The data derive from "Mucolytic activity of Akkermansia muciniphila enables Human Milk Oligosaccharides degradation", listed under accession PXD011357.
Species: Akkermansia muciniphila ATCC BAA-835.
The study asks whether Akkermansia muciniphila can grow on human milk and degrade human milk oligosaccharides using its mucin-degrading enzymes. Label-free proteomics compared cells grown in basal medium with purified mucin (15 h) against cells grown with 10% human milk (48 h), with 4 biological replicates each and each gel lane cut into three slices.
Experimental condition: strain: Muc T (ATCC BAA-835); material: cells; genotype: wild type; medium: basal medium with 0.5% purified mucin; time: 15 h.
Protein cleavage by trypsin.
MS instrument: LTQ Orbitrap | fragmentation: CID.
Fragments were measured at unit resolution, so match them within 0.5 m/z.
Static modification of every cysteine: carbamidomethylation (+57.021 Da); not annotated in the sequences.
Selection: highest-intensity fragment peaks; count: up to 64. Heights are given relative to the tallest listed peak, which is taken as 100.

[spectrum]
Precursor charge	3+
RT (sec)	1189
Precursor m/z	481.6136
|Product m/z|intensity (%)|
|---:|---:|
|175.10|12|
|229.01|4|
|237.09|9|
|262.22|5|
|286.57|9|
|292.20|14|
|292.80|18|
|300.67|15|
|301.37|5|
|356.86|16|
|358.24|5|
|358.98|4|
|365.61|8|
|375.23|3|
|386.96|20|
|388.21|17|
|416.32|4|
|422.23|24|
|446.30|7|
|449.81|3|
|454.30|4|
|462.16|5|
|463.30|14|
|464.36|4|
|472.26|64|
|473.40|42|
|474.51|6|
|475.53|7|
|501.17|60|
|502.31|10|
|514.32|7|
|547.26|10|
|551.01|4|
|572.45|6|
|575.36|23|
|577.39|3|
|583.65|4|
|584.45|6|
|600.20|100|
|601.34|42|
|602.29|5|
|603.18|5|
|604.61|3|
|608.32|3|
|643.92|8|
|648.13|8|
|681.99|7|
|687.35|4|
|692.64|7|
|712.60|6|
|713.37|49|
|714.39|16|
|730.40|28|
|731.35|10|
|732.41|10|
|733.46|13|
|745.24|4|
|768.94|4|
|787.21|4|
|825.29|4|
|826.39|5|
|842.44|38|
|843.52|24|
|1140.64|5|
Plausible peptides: {"RACIVLEQGLKR": 0.99}
Chemical formula: C61H111N21O17S; Calculated mass: 1441.8188 Da; Mass error: +0.2 ppm; Intensity explained: 60%; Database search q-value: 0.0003; Source protein: Pseudouridine synthase (Amuc_0242, B2UMD6); Residues: 183-194; Order not fixed by the main ion series: none
Ion assignments: b(5) (600.20), y(8)++ (472.26), b(4) (501.17), b(6) (713.37), y(5) (601.34), b(7) (842.44), y(6) (730.40), y(7)++ or b(7)++ (422.23), b(3) (388.21), b(6) 13C (714.39), b(5)++ (300.67), y(1) (175.10), b(4) 13C (502.31), y(6) 13C (731.35), y(4)++ (237.09), y(6)++ (365.61), y(11)++ (643.92), b(9)++ (514.32), b(10) (1140.64), y(5) 13C (602.29), y(3) (416.32), y(10)++ (608.32)